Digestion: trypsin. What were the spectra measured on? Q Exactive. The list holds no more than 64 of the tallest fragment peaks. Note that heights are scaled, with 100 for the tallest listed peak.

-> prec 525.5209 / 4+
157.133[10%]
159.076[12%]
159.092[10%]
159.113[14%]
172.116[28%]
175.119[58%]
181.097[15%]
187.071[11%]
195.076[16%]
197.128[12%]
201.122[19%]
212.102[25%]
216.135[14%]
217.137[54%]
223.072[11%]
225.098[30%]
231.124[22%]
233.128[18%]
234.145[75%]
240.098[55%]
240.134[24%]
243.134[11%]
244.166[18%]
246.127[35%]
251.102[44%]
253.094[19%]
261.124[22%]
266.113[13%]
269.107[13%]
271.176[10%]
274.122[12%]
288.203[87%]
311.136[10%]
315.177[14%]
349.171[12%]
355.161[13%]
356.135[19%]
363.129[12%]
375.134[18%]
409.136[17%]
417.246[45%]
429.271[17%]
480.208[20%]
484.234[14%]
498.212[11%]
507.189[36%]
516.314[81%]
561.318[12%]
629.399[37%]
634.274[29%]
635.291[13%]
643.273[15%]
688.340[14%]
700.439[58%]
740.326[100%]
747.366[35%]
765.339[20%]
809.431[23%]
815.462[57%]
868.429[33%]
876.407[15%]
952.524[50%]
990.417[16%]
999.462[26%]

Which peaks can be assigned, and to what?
{"y1 +R": 175.119, "y2 +L": 288.203, "y3 +E": 417.246, "y4 +V": 516.314, "y5 +L": 629.399, "y6 +A": 700.439, "y7 +D": 815.462, "y8 +H": 952.524, "y2-NH3": 271.176, "a2": 217.137}

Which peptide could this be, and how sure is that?
MLEKDIC[Carbamidomethyl]EKHDALVELR
Match probability: 99%

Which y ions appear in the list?
y1, y2, y3, y4, y5, y6, y7 and y8.

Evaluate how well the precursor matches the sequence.
-0.3 ppm, based on a calculated m/z of 525.5211.